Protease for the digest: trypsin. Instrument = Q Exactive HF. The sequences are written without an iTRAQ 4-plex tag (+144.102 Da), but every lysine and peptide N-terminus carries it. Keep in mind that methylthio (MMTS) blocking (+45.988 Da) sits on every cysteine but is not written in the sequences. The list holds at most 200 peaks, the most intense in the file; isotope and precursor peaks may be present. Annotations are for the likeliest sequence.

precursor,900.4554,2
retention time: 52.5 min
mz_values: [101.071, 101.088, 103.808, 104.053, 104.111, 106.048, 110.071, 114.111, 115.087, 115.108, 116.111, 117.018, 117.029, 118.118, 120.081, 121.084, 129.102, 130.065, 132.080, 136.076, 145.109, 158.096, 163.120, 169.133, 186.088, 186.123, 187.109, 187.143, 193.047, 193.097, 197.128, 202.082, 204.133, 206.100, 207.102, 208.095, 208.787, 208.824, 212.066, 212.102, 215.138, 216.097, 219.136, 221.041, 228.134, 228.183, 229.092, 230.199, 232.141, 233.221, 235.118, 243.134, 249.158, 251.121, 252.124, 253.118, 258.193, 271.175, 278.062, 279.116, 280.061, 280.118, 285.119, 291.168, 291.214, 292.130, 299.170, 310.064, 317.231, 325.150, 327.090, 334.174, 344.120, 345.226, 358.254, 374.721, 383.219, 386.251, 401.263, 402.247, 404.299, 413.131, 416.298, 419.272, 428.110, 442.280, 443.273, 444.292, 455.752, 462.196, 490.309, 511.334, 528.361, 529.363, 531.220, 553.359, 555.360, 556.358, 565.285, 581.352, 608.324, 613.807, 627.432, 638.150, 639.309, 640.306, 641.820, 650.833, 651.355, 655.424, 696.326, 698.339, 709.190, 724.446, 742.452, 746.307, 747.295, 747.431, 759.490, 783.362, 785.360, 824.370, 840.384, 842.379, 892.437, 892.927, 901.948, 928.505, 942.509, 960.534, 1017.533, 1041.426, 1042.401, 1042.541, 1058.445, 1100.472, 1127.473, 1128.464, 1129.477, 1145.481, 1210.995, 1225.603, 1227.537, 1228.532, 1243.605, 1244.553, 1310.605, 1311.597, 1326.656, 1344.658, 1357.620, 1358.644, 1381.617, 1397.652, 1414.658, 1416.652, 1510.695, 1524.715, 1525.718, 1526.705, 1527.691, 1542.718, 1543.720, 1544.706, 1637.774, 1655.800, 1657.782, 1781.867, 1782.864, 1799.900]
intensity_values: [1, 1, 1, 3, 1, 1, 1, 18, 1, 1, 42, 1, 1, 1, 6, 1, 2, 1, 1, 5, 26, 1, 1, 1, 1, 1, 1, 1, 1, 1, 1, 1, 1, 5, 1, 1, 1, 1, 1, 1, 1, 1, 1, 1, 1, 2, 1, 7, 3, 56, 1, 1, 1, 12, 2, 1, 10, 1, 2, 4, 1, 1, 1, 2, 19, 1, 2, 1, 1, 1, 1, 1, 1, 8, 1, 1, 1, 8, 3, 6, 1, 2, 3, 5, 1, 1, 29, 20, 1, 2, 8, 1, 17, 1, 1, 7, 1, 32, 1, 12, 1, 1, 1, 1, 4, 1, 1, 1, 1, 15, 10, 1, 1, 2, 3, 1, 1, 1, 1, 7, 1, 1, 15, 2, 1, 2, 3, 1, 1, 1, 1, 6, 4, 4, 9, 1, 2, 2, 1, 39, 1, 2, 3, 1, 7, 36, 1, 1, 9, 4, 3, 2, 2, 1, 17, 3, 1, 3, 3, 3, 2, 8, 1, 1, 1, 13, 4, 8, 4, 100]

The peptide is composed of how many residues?
14 residues long.

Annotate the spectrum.
y1 +K at 291.214 | y2 +Q at 419.272 | y3 +A at 490.309 | y4 +C at 639.309 | y5 +G at 696.326 | y6 +S at 783.362 | y7 +G at 840.384 | y8 +W[Dioxidation] at 1058.445 | y9 +S at 1145.481 | y10 +V at 1244.553 | y11 +I at 1357.620 | y12 +G at 1414.658 | y13 +Q at 1542.718 | b1 +L at 258.193 | b2 +Q at 386.251 | b3 +G at 443.273 | b4 +I at 556.358 | b5 +V at 655.424 | b6 +S at 742.452 | b7 +W[Dioxidation] at 960.534 | b8 +G at 1017.533 | b11 +SGC at 1310.605 | b12 +A at 1381.617 | y2-H2O at 401.263 | y2-NH3 at 402.247 | y8-NH3 at 1041.426 | y9-H2O at 1127.473 | y9-NH3 at 1128.464 | y10-NH3 at 1227.537 | y13-H2O at 1524.715 | b6-H2O at 724.446 | b7-H2O at 942.509 | a1 at 230.199 | a2 at 358.254 | a4 at 528.361 | a5 at 627.432 | precursor at 1799.900 | internal QG at 186.088 | internal VS at 187.109 | internal CA-CO at 193.047 | internal GSG at 202.082 | internal CA at 221.041 | internal GCA at 278.062 | internal QGI at 299.170 | internal VSW[Dioxidation]G at 462.196 | Q immonium at 101.071 | intact tag at 145.109 | reporter ion at 114.111 | reporter ion at 115.108 | reporter ion at 116.111 | a4 isotope at 529.363 | y4 isotope at 640.306 | y9-NH3 isotope at 1129.477 | y10-NH3 isotope at 1228.532 | b11 isotope at 1311.597 | y13-H2O isotope at 1525.718 | y13 isotope at 1543.720

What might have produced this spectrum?
LQGIVSW[Dioxidation]GSGCAQK (high)

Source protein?
Serine protease 1 (PRSS1, P00760, Bos taurus), residues 210 to 223.

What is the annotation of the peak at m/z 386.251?
m/z 386.251 is b2: the first 2 residues (LQ), charge 1+.

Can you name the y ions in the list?
y1, y2, y3, y4, y5, y6, y7, y8, y9, y10, y11, y12 and y13.